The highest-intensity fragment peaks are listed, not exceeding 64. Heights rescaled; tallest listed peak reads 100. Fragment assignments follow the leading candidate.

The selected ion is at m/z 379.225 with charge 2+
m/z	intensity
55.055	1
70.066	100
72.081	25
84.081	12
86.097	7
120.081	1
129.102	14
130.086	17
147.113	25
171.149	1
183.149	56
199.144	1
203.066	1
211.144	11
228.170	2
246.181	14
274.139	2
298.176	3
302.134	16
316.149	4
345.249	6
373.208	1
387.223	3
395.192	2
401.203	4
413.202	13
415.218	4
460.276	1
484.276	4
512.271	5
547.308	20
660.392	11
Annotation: 147.113: y1; 246.181: y2; 345.249: y3; 460.276: y4; 547.308: y5; 660.392: y6; 211.144: b2; 298.176: b3; 413.202: b4; 512.271: b5; 129.102: y1-H2O; 130.086: y1-NH3; 228.170: y2-H2O; 395.192: b4-H2O; 183.149: a2; 484.276: a5; 171.149: internal-VV-CO; 199.144: internal-VV; 203.066: internal-SD; 302.134: internal-SDV; 316.149: internal-ISD; 401.203: internal-SDVV; 415.218: internal-ISDV; 70.066: imm(P); 72.081: imm(V); 84.081: imm(K-NH3); 86.097: imm(L/I)
Proposed peptide: PISDVVK - confident, 99%
PTMs: none
Bond coverage: 6 of 6
Source protein: Exo-1,4-beta glucosidase (PBR_0352, D8DY03)
Species: Segatella baroniae
Observed mass: 756.435 Da
Cleavage: one end was not made by the enzyme
Order not fixed by the main ion series: none

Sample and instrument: Source organism: Segatella baroniae B14. Sample details: strain: B14; material: cells; medium: M2-B. The enzyme used for digestion was trypsin. The fragmentation method was HCD, and the measurements were made on Q Exactive HF.